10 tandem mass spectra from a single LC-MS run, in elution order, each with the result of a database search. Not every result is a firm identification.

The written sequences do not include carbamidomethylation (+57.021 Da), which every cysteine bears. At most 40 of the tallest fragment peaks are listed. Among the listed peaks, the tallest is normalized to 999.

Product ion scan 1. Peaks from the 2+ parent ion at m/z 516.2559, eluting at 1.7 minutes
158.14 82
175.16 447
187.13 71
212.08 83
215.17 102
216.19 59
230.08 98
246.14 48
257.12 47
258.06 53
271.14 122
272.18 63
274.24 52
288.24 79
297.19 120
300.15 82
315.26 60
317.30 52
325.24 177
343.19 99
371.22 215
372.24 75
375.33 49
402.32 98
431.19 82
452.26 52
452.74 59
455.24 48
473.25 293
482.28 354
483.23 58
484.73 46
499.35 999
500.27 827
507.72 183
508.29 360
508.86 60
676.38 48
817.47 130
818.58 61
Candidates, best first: none found
Observed mass: 1030.497 Da

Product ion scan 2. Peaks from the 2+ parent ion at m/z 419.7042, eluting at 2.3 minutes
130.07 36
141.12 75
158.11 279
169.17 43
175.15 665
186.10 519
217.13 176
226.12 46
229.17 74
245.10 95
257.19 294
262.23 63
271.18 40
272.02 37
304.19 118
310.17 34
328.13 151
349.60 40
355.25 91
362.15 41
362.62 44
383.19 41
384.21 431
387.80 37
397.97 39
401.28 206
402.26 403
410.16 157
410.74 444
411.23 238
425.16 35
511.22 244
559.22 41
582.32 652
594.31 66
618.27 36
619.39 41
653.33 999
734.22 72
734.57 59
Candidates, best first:
1. NAAASNYK [0.90]
Matched intensity: 52%
From protein: ADF-H domain-containing protein (AB1Y20_016788, A0AB34IB35)
Observed mass: 837.394 Da
Matched peaks:
130.07 36 y1-NH3
141.12 75 ?
158.11 279 a2
169.17 43 b2-NH3
175.15 665 ?
186.10 519 b2
217.13 176 ?
226.12 46 ?
229.17 74 a3
245.10 95 ?
257.19 294 b3
262.23 63 ?
271.18 40 ?
272.02 37 ?
304.19 118 ?
310.17 34 ?
328.13 151 b4
349.60 40 ?
355.25 91 ?
362.15 41 ?
362.62 44 ?
383.19 41 ?
384.21 431 ?
387.80 37 ?
397.97 39 ?
401.28 206 ?
402.26 403 ?
410.16 157 ?
410.74 444 precursor-H2O++
411.23 238 ?
425.16 35 ?
511.22 244 y4
559.22 41 ?
582.32 652 y5
594.31 66 ?
618.27 36 ?
619.39 41 ?
653.33 999 y6
734.22 72 ?
734.57 59 ?

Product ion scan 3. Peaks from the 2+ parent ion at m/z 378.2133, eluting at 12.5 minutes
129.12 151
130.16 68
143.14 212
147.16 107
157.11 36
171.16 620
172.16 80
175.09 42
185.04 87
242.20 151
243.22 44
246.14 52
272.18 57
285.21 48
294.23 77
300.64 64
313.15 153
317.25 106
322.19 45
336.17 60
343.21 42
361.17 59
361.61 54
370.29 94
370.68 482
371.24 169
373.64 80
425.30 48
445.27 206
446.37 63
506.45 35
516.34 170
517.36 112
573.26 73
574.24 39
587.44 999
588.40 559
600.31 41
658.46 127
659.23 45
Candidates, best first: no peptide assigned
Observed mass: 754.412 Da

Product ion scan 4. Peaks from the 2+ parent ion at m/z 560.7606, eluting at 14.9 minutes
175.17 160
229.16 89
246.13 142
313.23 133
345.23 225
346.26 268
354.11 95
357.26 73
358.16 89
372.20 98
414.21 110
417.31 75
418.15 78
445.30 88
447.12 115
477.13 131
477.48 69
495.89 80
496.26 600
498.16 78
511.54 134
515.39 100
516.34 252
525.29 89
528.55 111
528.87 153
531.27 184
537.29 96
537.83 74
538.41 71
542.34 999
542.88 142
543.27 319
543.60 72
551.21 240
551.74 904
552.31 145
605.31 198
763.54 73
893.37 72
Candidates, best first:
1. LDESAGASQSR [0.75]
2. something else [0.25]
Observed mass: 1119.507 Da
Matched peaks:
175.17 160 y1
229.16 89 b2
246.13 142 ?
313.23 133 ?
345.23 225 ?
346.26 268 ?
354.11 95 ?
357.26 73 ?
358.16 89 b3
372.20 98 y3-H2O
414.21 110 ?
417.31 75 a4
418.15 78 ?
445.30 88 b4
447.12 115 ?
477.13 131 y4
477.48 69 ?
495.89 80 ?
496.26 600 ?
498.16 78 b5-H2O
511.54 134 ?
515.39 100 ?
516.34 252 b5
525.29 89 ?
528.55 111 ?
528.87 153 ?
531.27 184 y5-NH3
537.29 96 ?
537.83 74 ?
538.41 71 ?
542.34 999 ?
542.88 142 ?
543.27 319 ?
543.60 72 ?
551.21 240 ?
551.74 904 precursor-H2O++
552.31 145 ?
605.31 198 y6
763.54 73 y8
893.37 72 ?

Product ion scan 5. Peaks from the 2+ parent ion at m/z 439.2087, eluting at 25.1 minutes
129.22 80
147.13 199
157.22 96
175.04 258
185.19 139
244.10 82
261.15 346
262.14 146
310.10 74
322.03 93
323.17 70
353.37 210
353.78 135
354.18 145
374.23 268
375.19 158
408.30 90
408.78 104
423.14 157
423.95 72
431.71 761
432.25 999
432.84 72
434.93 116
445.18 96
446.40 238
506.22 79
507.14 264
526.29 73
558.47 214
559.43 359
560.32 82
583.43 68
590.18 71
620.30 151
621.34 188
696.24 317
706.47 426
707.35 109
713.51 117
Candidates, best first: unassigned
Observed mass: 876.403 Da

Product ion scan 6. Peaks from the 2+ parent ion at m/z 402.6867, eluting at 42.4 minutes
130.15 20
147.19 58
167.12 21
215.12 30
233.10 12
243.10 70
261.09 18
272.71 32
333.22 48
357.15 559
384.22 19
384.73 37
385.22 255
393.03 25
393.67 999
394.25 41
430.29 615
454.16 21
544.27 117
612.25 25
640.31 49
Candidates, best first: none found
Observed mass: 803.359 Da

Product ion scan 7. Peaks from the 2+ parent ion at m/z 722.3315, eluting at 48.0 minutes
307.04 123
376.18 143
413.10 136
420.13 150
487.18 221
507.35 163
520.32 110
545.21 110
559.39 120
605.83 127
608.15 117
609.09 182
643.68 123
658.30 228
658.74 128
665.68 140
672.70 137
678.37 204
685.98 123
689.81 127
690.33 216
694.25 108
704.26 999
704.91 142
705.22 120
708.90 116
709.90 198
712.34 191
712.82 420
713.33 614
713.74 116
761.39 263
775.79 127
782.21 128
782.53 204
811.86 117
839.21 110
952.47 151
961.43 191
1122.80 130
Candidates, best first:
1. ISGSM(ox)GLQM(ox)SLCK [0.75]
2. something else [0.25]
Observed mass: 1442.648 Da
Matched peaks:
307.04 123 y2
376.18 143 ?
413.10 136 ?
420.13 150 y3
487.18 221 ?
507.35 163 y4
520.32 110 ?
545.21 110 ?
559.39 120 ?
605.83 127 ?
608.15 117 ?
609.09 182 ?
643.68 123 ?
658.30 228 ?
658.74 128 ?
665.68 140 ?
672.70 137 ?
678.37 204 ?
685.98 123 ?
689.81 127 ?
690.33 216 ?
694.25 108 ?
704.26 999 ?
704.91 142 ?
705.22 120 ?
708.90 116 ?
709.90 198 ?
712.34 191 ?
712.82 420 ?
713.33 614 precursor-H2O++
713.74 116 ?
761.39 263 ?
775.79 127 ?
782.21 128 ?
782.53 204 y6
811.86 117 ?
839.21 110 ?
952.47 151 y8
961.43 191 ?
1122.80 130 ?

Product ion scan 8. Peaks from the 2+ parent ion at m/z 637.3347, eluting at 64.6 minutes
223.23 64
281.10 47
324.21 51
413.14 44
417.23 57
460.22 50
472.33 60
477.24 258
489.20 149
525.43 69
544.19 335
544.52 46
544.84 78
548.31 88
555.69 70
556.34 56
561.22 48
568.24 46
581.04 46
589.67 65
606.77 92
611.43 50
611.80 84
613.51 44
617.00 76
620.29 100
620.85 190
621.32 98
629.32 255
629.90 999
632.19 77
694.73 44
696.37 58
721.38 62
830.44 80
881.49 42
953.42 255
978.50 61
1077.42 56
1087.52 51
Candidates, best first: no reliable match
Observed mass: 1272.655 Da

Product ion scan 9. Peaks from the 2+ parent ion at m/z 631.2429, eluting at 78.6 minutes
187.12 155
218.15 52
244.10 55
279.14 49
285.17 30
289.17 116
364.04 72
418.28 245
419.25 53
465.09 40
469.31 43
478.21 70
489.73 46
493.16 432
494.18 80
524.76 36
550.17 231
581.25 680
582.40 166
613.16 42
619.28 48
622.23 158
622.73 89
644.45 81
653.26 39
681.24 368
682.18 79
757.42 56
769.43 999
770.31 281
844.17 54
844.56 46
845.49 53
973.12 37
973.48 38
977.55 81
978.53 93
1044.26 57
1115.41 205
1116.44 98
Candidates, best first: unknown
Observed mass: 1260.471 Da

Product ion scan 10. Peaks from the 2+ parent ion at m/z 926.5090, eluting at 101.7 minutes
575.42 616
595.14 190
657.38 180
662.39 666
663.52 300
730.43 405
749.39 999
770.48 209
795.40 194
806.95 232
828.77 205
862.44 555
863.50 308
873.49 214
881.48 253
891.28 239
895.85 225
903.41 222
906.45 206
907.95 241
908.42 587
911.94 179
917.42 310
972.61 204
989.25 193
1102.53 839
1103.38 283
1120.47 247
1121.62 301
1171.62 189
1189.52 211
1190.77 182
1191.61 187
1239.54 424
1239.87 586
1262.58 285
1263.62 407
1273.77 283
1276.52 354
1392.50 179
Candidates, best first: no peptide assigned
Observed mass: 1851.003 Da

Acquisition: Source species: Prymnesium parvum. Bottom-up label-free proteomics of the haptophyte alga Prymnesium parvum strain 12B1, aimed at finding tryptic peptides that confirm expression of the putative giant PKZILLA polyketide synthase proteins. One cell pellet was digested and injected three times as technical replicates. Sample details: strain: 12B1; material: lyophilized cell pellet; extract: tryptic peptides (urea/SDS lysate). Peptides were produced with trypsin as the protease. Measured on Orbitrap Fusion (CID). Fragments were measured at unit resolution, so match them within 0.5 m/z.